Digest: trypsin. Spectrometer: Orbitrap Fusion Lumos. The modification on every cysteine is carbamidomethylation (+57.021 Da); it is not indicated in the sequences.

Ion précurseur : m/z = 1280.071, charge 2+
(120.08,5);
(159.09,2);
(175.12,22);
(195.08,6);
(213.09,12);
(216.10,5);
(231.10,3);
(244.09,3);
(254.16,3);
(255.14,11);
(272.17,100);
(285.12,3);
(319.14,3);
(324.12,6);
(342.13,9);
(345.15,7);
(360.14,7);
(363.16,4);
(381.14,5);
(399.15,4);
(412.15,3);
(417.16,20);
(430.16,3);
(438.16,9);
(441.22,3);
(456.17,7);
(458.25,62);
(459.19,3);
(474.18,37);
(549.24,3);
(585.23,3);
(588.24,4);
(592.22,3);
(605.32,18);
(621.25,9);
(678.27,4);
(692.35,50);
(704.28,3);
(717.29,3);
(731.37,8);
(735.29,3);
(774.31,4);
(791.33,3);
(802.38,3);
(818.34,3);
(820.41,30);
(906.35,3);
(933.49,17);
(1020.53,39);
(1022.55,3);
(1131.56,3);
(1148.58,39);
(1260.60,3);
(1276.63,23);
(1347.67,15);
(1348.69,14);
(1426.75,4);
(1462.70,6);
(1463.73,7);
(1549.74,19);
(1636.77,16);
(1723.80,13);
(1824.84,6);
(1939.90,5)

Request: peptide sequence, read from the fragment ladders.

The 2+ precursor at m/z 1280.071 corresponds to a neutral mass of 2558.127 Da.

y ions read from the C-terminal end; the starting point is water plus a proton (19.018):
y1 175.12: +156.10 = R
y2 272.17: +97.05 = P
y3 458.25: +186.08 = W
y4 605.32: +147.07 = F
y5 692.35: +87.03 = S
y6 820.41: +128.06 = Q
y7 933.49: +113.08 = L/I
y8 1020.53: +87.04 = S
y9 1148.58: +128.05 = Q
y10 1276.63: +128.05 = Q
y11 1347.67: +71.04 = A
y12 1462.70: +115.03 = D
y13 1549.74: +87.04 = S
y14 1636.77: +87.03 = S
y15 1723.80: +87.03 = S
y16 1824.84: +101.04 = T
From: last y ion; to: whole peptide (MH+); difference: 734.29 = a gap of unknown composition

Start at 1.007 (a proton) and follow the b series from the N-terminus:
b2 231.10: +230.09 = a gap, perhaps E + T, or M + V
b3 360.14: +129.04 = E
b4 417.16: +57.02 = G
b5 474.18: +57.02 = G
b6 621.25: +147.07 = F
b7 678.27: +57.02 = G
b8 735.29: +57.02 = G

Putting the steps together: [gap 230.09]EGGFGGTSSSDAQQSLQSFWPR. This is not a full sequence. Leu and Ile weigh the same, so both are written L.

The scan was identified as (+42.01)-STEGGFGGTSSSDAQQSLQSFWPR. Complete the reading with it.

(+42.01)-ST weighs 230.090, for the gap of 230.09.
The whole peptide comes to 2558.131 Da, against 2558.127 measured.

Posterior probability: 0.99
Annotation: Imm-F at 120.08; Imm-W at 159.09; y1 at 175.12; b2-18 at 213.09; internal QS at 216.10; b2 at 231.10; internal EGG at 244.09; y2-18 at 254.16; y2-17 at 255.14; y2 at 272.17; internal GGFG at 319.14; b3-18 at 342.13; b3 at 360.14; b4-18 at 399.15; b4 at 417.16; y3-17 at 441.22; b5-18 at 456.17; y3 at 458.25; b5 at 474.18; y4 at 605.32; b6 at 621.25; b7 at 678.27; y5 at 692.35; b8-18 at 717.29; b8 at 735.29; y6 at 820.41; y7 at 933.49; y8 at 1020.53; y9-17 at 1131.56; y9 at 1148.58; y10 at 1276.63; y11 at 1347.67; y12 at 1462.70; y13 at 1549.74; y14 at 1636.77; y15 at 1723.80; y16 at 1824.84